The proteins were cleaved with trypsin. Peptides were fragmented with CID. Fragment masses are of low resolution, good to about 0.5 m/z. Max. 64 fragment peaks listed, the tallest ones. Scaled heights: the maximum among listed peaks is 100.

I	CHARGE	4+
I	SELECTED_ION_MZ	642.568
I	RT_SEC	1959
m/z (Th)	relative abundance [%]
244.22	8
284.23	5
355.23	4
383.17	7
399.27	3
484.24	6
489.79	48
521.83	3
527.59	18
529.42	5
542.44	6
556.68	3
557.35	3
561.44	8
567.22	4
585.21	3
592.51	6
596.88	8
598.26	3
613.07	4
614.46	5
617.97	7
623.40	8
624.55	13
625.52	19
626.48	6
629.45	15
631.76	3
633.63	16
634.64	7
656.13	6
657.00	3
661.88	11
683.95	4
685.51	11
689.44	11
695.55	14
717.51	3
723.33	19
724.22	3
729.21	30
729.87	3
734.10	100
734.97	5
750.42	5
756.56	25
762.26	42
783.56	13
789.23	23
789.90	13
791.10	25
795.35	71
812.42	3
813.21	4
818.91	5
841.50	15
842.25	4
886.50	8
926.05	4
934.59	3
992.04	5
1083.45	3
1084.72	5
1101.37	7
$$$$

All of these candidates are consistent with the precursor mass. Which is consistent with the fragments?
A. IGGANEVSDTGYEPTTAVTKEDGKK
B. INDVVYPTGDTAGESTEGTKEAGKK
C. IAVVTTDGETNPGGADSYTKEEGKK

The answer is C.

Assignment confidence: secure
Annotation: 284.23 (b3); 383.17 (b4); 484.24 (b5); 489.79 (y14^3); 527.59 (y15^3); 561.44 (y16^3); 661.88 (y19^3); 685.51 (y13^2); 695.55 (y20^3); 729.21 (y21^3); 734.10 (y14^2); 762.26 (y22^3); 791.10 (y15^2); 795.35 (y23^3); 841.50 (y16^2); 886.50 (b9); 934.59 (y18^2); 992.04 (y19^2)